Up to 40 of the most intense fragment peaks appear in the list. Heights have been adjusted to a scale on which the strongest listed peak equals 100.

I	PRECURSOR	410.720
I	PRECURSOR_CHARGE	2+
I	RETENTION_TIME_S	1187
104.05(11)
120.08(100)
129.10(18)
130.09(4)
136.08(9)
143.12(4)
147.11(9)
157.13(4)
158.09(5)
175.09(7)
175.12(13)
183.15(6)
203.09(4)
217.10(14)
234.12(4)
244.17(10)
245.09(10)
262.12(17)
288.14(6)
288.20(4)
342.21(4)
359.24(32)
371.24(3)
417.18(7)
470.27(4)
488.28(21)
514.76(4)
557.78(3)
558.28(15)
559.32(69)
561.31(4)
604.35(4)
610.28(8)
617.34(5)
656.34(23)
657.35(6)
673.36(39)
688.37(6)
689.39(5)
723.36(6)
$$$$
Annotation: {"imm. F": 120.08, "y1-NH3+": 158.09, "y1+": 175.12, "a2+": 234.12, "b2-NH3+": 245.09, "b2+": 262.12, "y2+": 288.20, "y3-NH3+": 342.21, "y3+": 359.24, "y4-H2O+": 470.27, "y4+": 488.28, "y5+": 559.32, "y6-NH3+": 656.34, "y6+": 673.36}
First choice: FNAEALR
How sure: 0.99
Elemental formula: C36H57N11O11; Theoretical neutral mass: 819.4239 Da; Explained intensity: 65%; Bond coverage: 6 of 6; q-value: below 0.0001; Source protein: DUF4369 domain-containing protein (Celly_0509, F0RA15); Observed mass: 819.425 Da

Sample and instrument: Organisms in this study: Cellulophaga lytica and Pseudosulfitobacter pseudonitzschiae. Conditions of this sample: material: cells from agar colonies; medium: RMAR agar (1.2% agar). The digest was prepared with trypsin. Acquisition: HCD on Orbitrap Exploris 480.